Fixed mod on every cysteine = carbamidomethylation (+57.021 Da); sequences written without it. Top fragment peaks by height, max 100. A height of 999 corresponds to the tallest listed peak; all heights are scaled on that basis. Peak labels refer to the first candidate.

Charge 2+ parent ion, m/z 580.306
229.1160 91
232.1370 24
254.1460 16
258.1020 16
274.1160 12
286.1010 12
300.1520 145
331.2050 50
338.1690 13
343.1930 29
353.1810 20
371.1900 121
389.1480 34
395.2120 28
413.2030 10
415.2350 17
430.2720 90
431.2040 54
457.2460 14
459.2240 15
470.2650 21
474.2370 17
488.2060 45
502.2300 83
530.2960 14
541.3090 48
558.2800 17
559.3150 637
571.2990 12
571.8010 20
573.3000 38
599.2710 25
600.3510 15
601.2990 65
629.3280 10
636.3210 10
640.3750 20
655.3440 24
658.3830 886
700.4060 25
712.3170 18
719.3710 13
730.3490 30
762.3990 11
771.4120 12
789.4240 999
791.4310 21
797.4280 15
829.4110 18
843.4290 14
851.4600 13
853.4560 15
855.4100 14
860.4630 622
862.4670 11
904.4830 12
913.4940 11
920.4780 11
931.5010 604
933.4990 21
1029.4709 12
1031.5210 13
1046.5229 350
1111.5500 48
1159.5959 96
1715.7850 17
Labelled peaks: 232.1370 y2 | 331.2050 y3 | 430.2720 y4 | 559.3150 y5 | 658.3830 y6 | 789.4240 y7 | 395.2120 y7 2+ | 860.4630 y8 | 931.5010 y9 | 1046.5229 y10 | 229.1160 b2 | 300.1520 b3 | 371.1900 b4 | 502.2300 b5 | 601.2990 b6 | 730.3490 b7 | 829.4110 b8 | 541.3090 y5-H2O | 640.3750 y6-H2O | 771.4120 y7-H2O | 843.4290 y8-NH3 | 913.4940 y9-H2O | 457.2460 y9-H2O 2+ | 353.1810 b4-H2O | 712.3170 b7-H2O | 343.1930 a4 | 474.2370 a5 | 573.3000 a6 | 571.2990 prec-H2O 2+ | 571.8010 prec-NH3 2+ | 389.1480 internal DAAM | 459.2240 internal MVEV
Best hit: LDAAMVEVVGR
P(correct): 99%
Modifications: none
Molecular formula: C49H86N14O16S
Theoretical neutral mass: 1158.6067 Da
Explained intensity: 88%
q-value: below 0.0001
Species: Periconia digitata

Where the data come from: organism=Periconia digitata. Sample conditions: strain: Y3 (CNCM I-4278); material: mycelium. Digestion enzyme: trypsin. The mass spectrometer used for acquisition was timsTOF Pro.